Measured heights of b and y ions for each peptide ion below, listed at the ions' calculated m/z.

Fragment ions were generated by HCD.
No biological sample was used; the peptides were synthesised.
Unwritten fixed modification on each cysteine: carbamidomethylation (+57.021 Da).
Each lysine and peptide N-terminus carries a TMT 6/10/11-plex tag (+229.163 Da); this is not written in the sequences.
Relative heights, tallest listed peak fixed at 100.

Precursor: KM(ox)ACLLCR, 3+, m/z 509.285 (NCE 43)
(175.119,100%) <y1>
(294.218,36%) <b1^2>
(335.150,15%) <y2>
(367.735,4%) <b2^2>
(403.254,6%) <b3^2>
(448.234,17%) <y3>
(483.269,24%) <b4^2>
(539.811,6%) <b5^2>
(561.318,21%) <y4>
(587.428,3%) <b1>
(596.353,4%) <b6^2>
(721.348,11%) <y5>
(792.385,22%) <y6>

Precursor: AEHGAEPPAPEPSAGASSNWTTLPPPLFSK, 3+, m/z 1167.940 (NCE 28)
(376.276,2%) <y1>
(410.760,1%) <y5^2>
(459.287,6%) <y6^2>
(463.308,3%) <y2>
(507.813,32%) <y7^2>
(545.280,2%) <b9^2>
(567.309,2%) <b3>
(610.376,3%) <y3>
(658.328,3%) <b11^2>
(695.367,4%) <b5>
(785.889,2%) <b14^2>
(814.399,2%) <b15^2>
(820.513,7%) <y5>
(824.410,33%) <b6>
(849.918,4%) <b16^2>
(893.434,2%) <b17^2>
(917.566,13%) <y6>
(921.463,2%) <b7>
(936.950,1%) <b18^2>
(993.971,6%) <b19^2>
(1014.619,100%) <y7>
(1087.011,7%) <b20^2>
(1089.553,15%) <b9>
(1094.086,2%) <y19^2>
(1127.703,4%) <y8>
(1137.535,5%) <b21^2>
(1188.059,9%) <b22^2>
(1207.134,3%) <y21^2>
(1228.750,4%) <y9>
(1244.601,9%) <b23^2>
(1315.648,10%) <b11>
(1329.798,5%) <y10>
(1339.705,4%) <y24^2>

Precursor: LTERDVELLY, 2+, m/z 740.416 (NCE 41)
(182.081,15%) <y1>
(295.165,10%) <y2>
(343.254,12%) <b1>
(422.740,40%) <b5^2>
(444.302,9%) <b2>
(472.274,8%) <b6^2>
(536.795,100%) <b7^2>
(537.292,33%) <y4>
(573.345,15%) <b3>
(593.337,26%) <b8^2>
(649.880,9%) <b9^2>
(729.446,2%) <b4>
(844.473,7%) <b5>
(907.488,7%) <y7>
(943.541,3%) <b6>
(1072.584,31%) <b7>
(1137.579,8%) <y9>
(1185.668,7%) <b8>

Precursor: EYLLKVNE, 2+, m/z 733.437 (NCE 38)
(262.103,4%) <y2>
(359.213,81%) <b1>
(522.276,63%) <b2>
(553.355,100%) <b5^2>
(602.889,38%) <b6^2>
(635.360,76%) <b3>
(659.910,45%) <b7^2>
(718.430,40%) <y4>
(748.444,64%) <b4>
(831.514,32%) <y5>
(944.598,21%) <y6>
(1105.702,2%) <b5>
(1107.661,25%) <y7>

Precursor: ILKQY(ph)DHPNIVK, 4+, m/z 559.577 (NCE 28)
(343.254,2%) <b1>
(376.276,23%) <y1>
(400.266,100%) <y5^2>
(407.302,1%) <b3^2>
(468.795,8%) <y6^2>
(475.344,36%) <y2>
(479.595,11%) <b7^3>
(511.946,2%) <b8^3>
(526.309,2%) <y7^2>
(549.960,42%) <b9^3>
(587.655,25%) <b10^3>
(588.428,18%) <y3>
(593.990,2%) <y10^3>
(620.678,5%) <b11^3>
(631.685,3%) <y11^3>
(650.359,27%) <b6^2>
(702.471,8%) <y4>
(718.889,91%) <b7^2>
(799.524,4%) <y5>

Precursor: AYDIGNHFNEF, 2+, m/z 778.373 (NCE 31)
(166.086,2%) <y1>
(295.129,1%) <y2>
(301.207,5%) <b1>
(409.172,1%) <y3>
(464.271,2%) <b2>
(500.756,50%) <b7^2>
(556.240,2%) <y4>
(574.290,21%) <b8^2>
(579.298,43%) <b3>
(631.312,32%) <b9^2>
(692.382,11%) <b4>
(695.833,26%) <b10^2>
(749.403,19%) <b5>
(863.446,100%) <b6>
(977.448,3%) <y8>
(1000.505,17%) <b7>
(1147.573,3%) <b8>

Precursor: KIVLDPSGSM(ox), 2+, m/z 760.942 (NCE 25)
(166.053,6%) <y1>
(253.085,5%) <y2>
(310.107,3%) <y3>
(397.139,1%) <y4>
(494.192,43%) <y5>
(514.349,100%) <b5^2>
(562.876,4%) <b6^2>
(587.428,3%) <b1>
(606.392,7%) <b7^2>
(609.218,7%) <y6>
(634.903,5%) <b8^2>
(678.419,17%) <b9^2>
(700.512,3%) <b2>
(722.303,2%) <y7>
(799.581,6%) <b3>
(912.665,7%) <b4>
(1027.692,27%) <b5>
(1211.776,1%) <b7>
(1268.798,2%) <b8>
(1355.830,1%) <b9>

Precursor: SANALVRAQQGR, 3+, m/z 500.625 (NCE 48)
(175.119,39%) <y1>
(232.140,12%) <y2>
(317.202,21%) <b1>
(358.202,1%) <y6^2>
(360.199,10%) <y3>
(388.239,37%) <b2>
(407.736,3%) <y7^2>
(464.278,2%) <y8^2>
(471.290,8%) <b7^2>
(488.258,10%) <y4>
(499.796,2%) <y9^2>
(502.282,100%) <b3>
(506.809,3%) <b8^2>
(559.295,34%) <y5>
(570.838,4%) <b9^2>
(573.319,72%) <b4>
(592.336,2%) <y11^2>
(663.378,3%) <b11^2>
(686.403,19%) <b5>
(785.472,4%) <b6>

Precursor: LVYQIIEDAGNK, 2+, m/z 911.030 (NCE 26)
(343.254,53%) <b1>
(376.276,20%) <y1>
(442.323,72%) <b2>
(490.319,8%) <y2>
(547.340,25%) <y3>
(605.386,33%) <b3>
(618.377,100%) <y4>
(733.445,58%) <b4>
(846.529,49%) <b5>
(862.447,38%) <y6>
(959.613,29%) <b6>
(975.531,50%) <y7>
(1088.615,40%) <y8>
(1203.682,48%) <b8>
(1216.673,17%) <y9>
(1274.719,8%) <b9>
(1331.741,3%) <b10>
(1379.737,34%) <y10>
(1445.784,6%) <b11>
(1478.805,18%) <y11>